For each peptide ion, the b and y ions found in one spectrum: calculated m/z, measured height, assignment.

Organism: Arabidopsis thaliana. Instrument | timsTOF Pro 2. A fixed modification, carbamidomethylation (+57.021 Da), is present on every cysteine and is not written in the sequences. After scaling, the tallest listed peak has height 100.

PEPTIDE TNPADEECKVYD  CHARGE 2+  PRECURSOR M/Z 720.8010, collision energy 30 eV
• 297.108 — 100 [y2]
• 313.151 — 43 [b3]
• 384.188 — 53 [b4]
• 684.302 — 35 [y5]
• 757.300 — 29 [b7]
• 813.345 — 64 [y6]
• 942.387 — 31 [y7]
• 1045.426 — 39 [b9]
• 1057.414 — 30 [y8]
• 1128.451 — 55 [y9]
• 1144.494 — 21 [b10]
• 1225.504 — 33 [y10]
• 1339.547 — 34 [y11]

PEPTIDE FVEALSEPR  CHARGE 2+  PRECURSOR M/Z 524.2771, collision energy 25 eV
• 376.187 — 82 [b3]
• 447.224 — 100 [b4]
• 488.246 — 75 [y4]
• 601.330 — 68 [y5]
• 647.340 — 53 [b6]
• 672.367 — 51 [y6]
• 801.410 — 85 [y7]
• 900.479 — 61 [y8]

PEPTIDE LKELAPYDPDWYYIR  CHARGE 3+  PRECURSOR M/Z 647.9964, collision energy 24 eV
• 408.237 — 100 [b7++]
• 451.266 — 23 [y3]
• 484.313 — 59 [b4]
• 506.748 — 100 [y7++]
• 555.350 — 64 [b5]
• 564.261 — 65 [y8++]
• 571.790 — 52 [b10++]
• 614.330 — 65 [y4]
• 652.403 — 73 [b6]
• 664.830 — 79 [b11++]
• 694.320 — 69 [y10++]
• 800.409 — 75 [y5]
• 815.466 — 52 [b7]
• 914.949 — 73 [y14++]
• 930.493 — 29 [b8]
• 1012.489 — 51 [y7]
• 1127.516 — 52 [y8]
• 1142.573 — 27 [b10]

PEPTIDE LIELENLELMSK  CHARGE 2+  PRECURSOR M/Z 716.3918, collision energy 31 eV
• 227.175 — 69 [b2]
• 234.145 — 87 [y2]
• 365.185 — 89 [y3]
• 469.302 — 81 [b4]
• 478.269 — 42 [y4]
• 598.345 — 38 [b5]
• 607.312 — 68 [y5]
• 720.396 — 46 [y6]
• 825.472 — 69 [b7]
• 834.439 — 35 [y7]
• 954.514 — 100 [b8]
• 963.482 — 32 [y8]
• 1076.566 — 50 [y9]
• 1205.608 — 48 [y10]

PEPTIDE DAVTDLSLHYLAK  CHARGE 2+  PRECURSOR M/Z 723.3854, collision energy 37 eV
• 286.140 — 80 [b3]
• 494.297 — 100 [y4]
• 615.298 — 32 [b6]
• 631.356 — 82 [y5]
• 744.440 — 68 [y6]
• 831.472 — 58 [y7]
• 944.556 — 67 [y8]
• 1059.583 — 52 [y9]
• 1160.631 — 80 [y10]
• 1228.621 — 65 [b11]
• 1299.658 — 36 [b12]